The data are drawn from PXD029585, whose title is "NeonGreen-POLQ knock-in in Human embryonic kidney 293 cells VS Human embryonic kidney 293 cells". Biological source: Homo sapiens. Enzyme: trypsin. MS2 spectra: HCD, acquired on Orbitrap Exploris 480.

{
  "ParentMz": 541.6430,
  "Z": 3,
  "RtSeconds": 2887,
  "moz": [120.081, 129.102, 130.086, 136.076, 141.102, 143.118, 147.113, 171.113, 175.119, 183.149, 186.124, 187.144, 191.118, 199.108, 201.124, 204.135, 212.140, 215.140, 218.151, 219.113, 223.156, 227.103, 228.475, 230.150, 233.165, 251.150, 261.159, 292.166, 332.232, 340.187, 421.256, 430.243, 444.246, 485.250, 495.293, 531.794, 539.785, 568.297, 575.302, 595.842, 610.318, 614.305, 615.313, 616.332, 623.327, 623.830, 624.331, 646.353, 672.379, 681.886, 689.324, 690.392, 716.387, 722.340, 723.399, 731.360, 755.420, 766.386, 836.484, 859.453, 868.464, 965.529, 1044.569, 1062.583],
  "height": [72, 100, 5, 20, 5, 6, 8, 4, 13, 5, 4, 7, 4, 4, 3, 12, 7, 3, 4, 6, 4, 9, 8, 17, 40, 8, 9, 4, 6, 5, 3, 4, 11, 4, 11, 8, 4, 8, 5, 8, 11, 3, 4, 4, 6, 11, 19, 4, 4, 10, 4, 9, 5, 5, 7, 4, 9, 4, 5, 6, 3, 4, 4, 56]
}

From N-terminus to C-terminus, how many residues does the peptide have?
Length: 14 residues.

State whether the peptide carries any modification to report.
No modification to report.

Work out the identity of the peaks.
120.081 F immonium, 129.102 y1-H2O, 130.086 y1-NH3, 136.076 Y immonium, 147.113 y1, 186.124 y2-H2O, 191.118 internal FA-CO, 199.108 internal PE-CO, 204.135 y2, 212.140 internal TK-H2O, 219.113 internal FA, 227.103 internal PE, 230.150 internal TK, 233.165 a2, 261.159 b2, 292.166 internal YK, 332.232 y3, 340.187 internal PEL, 495.293 y4, 531.794 y9^2, 568.297 internal PELLD, 595.842 y10^2, 610.318 y5, 646.353 b11^2, 681.886 y12^2, 723.399 y6, 731.360 internal PELLDY, 755.420 y13^2, 836.484 y7, 965.529 y8, 1044.569 y9-H2O, 1062.583 y9

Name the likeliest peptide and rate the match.
LFATKPELLDYKGK (99%)
Looks chimeric with: AVLHPTAPLYDPEAK, charge 3, m/z 541.29; its peaks: 171.113 b2, 218.151 y2, 421.256 b4, 444.246 y4, 690.392 b7, 722.340 y6